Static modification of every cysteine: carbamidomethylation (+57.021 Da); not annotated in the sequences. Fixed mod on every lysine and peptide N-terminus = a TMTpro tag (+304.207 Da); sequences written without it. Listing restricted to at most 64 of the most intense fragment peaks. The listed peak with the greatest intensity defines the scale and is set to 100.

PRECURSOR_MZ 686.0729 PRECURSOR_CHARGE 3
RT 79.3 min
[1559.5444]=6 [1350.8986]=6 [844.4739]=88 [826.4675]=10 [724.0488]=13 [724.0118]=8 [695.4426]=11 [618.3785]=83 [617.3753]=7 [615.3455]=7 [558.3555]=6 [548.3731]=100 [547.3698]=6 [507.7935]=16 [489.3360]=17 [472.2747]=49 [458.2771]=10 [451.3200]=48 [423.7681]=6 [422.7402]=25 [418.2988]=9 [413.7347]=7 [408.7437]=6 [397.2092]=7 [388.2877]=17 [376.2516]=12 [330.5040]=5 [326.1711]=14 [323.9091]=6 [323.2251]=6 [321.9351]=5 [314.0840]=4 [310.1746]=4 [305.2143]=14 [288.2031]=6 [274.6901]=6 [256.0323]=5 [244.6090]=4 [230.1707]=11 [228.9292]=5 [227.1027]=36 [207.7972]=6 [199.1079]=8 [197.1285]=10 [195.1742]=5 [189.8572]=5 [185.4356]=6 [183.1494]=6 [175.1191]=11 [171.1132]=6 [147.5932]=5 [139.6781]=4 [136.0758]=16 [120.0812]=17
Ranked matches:
1) ALEPEVAALYFPK, probability 99%
Mods: only the fixed ones | Calculated mass: 2055.1902 Da | Precursor mass error: +3.3 ppm | Share of listed intensity explained: 61% | Cleavages seen: 7 of 12 | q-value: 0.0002 | Source protein: phosphatidate phosphatase (Lpin2, A0A0G2JY62) | Organism: Rattus norvegicus | Observed mass: 2055.197 Da | Order taken from the database: P4-E5, V6-Y10
Interpreted peaks: y1 at 451.3200 | y2 at 548.3731 | y2^2 at 274.6901 | y3 at 695.4426 | b1 at 376.2516 | b2 at 489.3360 | b3 at 618.3785 | b5 at 844.4739 | b5-H2O at 826.4675 | internal VA at 171.1132 | internal EP-CO at 199.1079 | internal EP at 227.1027 | internal PEV at 326.1711 | internal PEVA at 397.2092 | imm(F) at 120.0812 | imm(Y) at 136.0758 | whole tag at 305.2143

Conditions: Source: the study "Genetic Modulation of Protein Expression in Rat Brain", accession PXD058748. Derived from Rattus norvegicus. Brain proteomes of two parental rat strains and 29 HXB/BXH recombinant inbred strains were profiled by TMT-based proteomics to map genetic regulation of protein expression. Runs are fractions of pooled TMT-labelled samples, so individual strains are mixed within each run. Recorded for this sample: material: whole brain. Enzyme used for proteolysis: trypsin. Instrument: Orbitrap Fusion; fragmentation: HCD.